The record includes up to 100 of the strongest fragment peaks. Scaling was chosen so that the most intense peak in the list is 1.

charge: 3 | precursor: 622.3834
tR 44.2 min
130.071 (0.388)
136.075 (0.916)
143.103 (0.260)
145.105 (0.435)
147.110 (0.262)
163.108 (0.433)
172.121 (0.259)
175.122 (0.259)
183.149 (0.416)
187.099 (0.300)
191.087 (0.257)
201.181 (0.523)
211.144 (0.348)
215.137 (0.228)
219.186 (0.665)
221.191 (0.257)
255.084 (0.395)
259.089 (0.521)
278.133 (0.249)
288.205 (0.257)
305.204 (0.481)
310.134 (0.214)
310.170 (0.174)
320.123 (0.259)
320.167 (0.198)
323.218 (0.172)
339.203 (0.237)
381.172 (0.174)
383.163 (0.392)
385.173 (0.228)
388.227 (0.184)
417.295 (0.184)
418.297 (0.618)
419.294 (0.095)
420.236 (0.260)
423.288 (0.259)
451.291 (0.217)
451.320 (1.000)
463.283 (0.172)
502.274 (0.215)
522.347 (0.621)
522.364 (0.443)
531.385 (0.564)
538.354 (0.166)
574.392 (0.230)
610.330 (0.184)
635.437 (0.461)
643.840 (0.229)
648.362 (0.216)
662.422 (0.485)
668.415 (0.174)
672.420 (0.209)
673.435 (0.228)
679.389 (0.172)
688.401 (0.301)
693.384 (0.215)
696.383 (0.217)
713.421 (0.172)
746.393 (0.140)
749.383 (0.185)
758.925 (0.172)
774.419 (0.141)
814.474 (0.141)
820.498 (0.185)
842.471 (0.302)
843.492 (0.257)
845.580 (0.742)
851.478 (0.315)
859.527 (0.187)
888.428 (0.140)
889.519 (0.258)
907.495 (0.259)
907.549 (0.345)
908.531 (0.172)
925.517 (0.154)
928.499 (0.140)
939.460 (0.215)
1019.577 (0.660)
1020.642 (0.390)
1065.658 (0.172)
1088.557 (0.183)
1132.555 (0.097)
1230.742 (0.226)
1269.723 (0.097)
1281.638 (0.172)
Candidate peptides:
- (+304.21)-LLMTSGLPLIAK(+304.21) (99%)
Formula: C72[13C]14H153N19[15N]2O21S | Calculated monoisotopic mass: 1864.1681 Da | Precursor error: -21.3 ppm | Cleavages seen: 7 of 11 | Residues the ladder does not order: T4-L7, P8-L9
What each peak is:
mz,ion
418.297,b1
423.288,y5^2
451.320,y1
522.347,y2
531.385,b2
635.437,y3
662.422,b3
845.580,y5
889.519,b6-H2O
1230.742,b9

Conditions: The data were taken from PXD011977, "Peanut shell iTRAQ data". Species of origin: Arachis hypogaea. The sample: run type: fraction series; material: shell; extract: high-pH reversed-phase peptide fraction; itraq channels: mixed treatment conditions. Proteolytic enzyme: trypsin. Which instrument? TripleTOF 5600.